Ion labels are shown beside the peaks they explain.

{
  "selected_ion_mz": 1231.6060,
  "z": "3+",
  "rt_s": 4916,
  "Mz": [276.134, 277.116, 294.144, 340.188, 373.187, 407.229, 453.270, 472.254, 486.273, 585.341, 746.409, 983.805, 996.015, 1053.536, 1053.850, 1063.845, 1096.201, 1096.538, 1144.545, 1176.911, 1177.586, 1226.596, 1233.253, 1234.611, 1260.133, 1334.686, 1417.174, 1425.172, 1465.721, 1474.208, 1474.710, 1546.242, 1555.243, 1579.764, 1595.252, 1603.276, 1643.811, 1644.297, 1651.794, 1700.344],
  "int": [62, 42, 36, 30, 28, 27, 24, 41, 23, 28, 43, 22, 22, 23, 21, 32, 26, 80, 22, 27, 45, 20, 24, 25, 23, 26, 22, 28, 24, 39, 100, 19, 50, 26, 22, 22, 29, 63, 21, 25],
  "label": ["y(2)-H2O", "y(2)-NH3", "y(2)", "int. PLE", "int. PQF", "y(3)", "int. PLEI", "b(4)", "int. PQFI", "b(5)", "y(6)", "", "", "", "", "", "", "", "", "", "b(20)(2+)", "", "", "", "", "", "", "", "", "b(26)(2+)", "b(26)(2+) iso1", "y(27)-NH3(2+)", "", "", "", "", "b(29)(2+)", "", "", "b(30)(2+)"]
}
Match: VPQFITTFAQYDRPLPDQHVYGSGNDPLEIQF - tentative
Neutral mass: 3691.796 Da

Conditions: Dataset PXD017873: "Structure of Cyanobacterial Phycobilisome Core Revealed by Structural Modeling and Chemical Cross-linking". This sample is of Synechocystis sp. PCC 6803 substr. GT-S origin. Sample details: treatment: BS3 chemical cross-linking. enzyme=trypsin. MS instrument: Q Exactive HF.